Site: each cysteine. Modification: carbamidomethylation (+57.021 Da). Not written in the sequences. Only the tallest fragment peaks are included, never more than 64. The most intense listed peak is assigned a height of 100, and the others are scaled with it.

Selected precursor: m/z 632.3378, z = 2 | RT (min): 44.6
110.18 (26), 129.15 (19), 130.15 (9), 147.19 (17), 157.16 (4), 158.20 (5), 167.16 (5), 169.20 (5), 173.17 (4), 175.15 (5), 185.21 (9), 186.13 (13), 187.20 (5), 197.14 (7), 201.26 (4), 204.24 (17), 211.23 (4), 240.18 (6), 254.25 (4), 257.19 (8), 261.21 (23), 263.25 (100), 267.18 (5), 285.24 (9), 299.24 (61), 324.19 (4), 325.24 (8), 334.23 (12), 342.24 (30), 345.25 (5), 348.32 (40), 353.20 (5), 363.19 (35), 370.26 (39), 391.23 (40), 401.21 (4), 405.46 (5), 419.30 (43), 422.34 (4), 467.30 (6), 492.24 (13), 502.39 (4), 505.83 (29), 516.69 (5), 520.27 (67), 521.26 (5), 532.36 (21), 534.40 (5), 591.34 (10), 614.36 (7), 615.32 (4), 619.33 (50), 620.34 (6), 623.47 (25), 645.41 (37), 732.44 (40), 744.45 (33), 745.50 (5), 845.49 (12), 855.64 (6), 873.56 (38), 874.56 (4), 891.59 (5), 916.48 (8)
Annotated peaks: 147.19 is y1, 204.24 is y2, 261.21 is y3, 348.32 is y4, 419.30 is y5, 532.36 is y6, 645.41 is y7, 744.45 is y8, 873.56 is y9, 505.83 is y10^2, 534.40 is y11^2, 197.14 is b2, 254.25 is b3, 391.23 is b4, 520.27 is b5, 619.33 is b6, 732.44 is b7, 845.49 is b8, 916.48 is b9, 129.15 is y1-H2O, 186.13 is y2-H2O, 401.21 is y5-H2O, 855.64 is y9-H2O, 169.20 is a2, 363.19 is a4, 492.24 is a5, 591.34 is a6, 623.47 is parent-H2O^2, 110.18 is immonium H, 521.26 is b5 iso1, 620.34 is b6 iso1, 745.50 is y8 iso1, 874.56 is y9 iso1
Plausible peptides:
#1 VN[-17.0265]GHEVLIASGGK: 65%
#2 something unlisted: 35%
Observed mass: 1262.661 Da

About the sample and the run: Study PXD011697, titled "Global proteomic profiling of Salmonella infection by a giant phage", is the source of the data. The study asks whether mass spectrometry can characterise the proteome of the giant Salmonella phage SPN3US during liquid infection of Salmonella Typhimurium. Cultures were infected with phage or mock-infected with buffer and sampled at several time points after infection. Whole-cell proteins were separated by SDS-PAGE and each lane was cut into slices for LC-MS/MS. Experimental condition: organism: Salmonella enterica serovar Typhimurium; material: cells; medium: M9CA medium with glucose. Protein digestion was performed with trypsin. The data come from Orbitrap Fusion Lumos. Fragment masses are of low resolution, good to about 0.5 m/z.